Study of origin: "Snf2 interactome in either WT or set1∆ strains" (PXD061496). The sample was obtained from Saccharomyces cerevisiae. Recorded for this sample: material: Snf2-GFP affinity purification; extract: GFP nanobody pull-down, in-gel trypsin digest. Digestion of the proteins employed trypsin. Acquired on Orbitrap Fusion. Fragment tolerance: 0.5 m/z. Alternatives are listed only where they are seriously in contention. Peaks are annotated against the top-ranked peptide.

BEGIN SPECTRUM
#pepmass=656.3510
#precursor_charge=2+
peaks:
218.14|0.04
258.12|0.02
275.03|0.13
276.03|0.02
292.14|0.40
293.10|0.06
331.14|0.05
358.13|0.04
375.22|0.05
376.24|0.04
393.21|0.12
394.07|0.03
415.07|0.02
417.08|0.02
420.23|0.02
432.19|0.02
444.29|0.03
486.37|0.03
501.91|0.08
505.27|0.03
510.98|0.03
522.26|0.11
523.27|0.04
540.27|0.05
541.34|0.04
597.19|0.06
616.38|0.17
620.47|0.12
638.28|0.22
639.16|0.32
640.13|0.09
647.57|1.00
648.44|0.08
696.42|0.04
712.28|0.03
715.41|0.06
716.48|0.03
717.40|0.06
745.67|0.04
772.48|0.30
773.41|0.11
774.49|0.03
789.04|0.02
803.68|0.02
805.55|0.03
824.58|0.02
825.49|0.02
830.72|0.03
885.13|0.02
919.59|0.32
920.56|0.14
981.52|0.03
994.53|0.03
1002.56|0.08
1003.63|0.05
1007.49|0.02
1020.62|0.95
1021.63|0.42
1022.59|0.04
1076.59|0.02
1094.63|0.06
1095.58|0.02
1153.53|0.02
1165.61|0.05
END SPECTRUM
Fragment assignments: y2 = 218.14, y3 = 331.14, y4 = 444.29, y5 = 616.38, y6 = 715.41, y7 = 772.48, y8 = 919.59, y9 = 1020.62, y9^2 = 510.98, b2 = 292.14, b3 = 393.21, b4 = 540.27, b5 = 597.19, b6 = 696.42, b8 = 981.52, b9 = 1094.63, b10 = 1165.61, y9-H2O = 1002.56, b2-NH3 = 275.03, b3-H2O = 375.22, b4-H2O = 522.26, b9-H2O = 1076.59, p-H2O^2 = 647.57, b3+i = 394.07, y6+i = 716.48, y7+i = 773.41, y8+i = 920.56, y9+i = 1021.63, b9+i = 1095.58
Likeliest peptide: YQTFGVD[+57.0215]ILAK
Confidence: high
Mods: carbamidomethylation on D7
Molecular formula: C61H94N14O18
Calculated monoisotopic mass: 1310.6871 Da
Error: +0.3 ppm
Matched intensity: 73%
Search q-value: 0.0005
From protein: SWI/SNF chromatin-remodeling complex subunit SWI1 (SWI1, P09547)
Organism: Saccharomyces cerevisiae
Neutral mass: 1310.687 Da
Order not shown by the fragments: Y1-Q2